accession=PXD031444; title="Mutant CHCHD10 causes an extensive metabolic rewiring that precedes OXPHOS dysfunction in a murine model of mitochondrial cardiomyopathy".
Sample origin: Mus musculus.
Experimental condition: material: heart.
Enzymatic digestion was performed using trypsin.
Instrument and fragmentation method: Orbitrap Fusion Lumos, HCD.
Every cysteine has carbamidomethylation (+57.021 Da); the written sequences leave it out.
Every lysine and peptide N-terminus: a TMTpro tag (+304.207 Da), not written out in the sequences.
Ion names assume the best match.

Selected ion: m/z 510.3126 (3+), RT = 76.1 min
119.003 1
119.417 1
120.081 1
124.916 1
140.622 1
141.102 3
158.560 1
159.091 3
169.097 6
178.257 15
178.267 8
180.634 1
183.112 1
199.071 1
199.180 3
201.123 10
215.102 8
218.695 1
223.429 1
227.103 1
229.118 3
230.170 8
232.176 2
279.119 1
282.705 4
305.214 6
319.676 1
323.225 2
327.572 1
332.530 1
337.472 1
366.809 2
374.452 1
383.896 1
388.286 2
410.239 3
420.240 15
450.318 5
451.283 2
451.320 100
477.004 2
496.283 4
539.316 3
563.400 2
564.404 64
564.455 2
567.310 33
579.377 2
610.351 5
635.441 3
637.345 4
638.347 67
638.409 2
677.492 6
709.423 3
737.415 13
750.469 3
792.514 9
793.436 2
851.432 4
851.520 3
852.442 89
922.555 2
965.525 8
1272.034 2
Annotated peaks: y1 +K (451.320) | y2 +I (564.404) | y2++ (282.705) | y3 +I (677.492) | y4 +D (792.514) | b1 +D (420.240) | b2 +F (567.310) | b3 +A (638.347) | b4 +V (737.415) | b5 +D (852.442) | b6 +I (965.525) | a2 (539.316) | a3 (610.351) | a4 (709.423) | internal DI-CO (201.123) | internal VD (215.102) | internal DI (229.118) | immonium F (120.081) | cleaved tag (305.214)
Best hit: DFAVDIIK
ID confidence: very strong
Competing matches: none
PTMs: only the fixed ones | Monoisotopic mass: 1527.9158 Da | Precursor mass error: +0.1 ppm | Share of listed intensity explained: 79% | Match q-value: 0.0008 | Species: Mus musculus | Residues the ladder does not order: none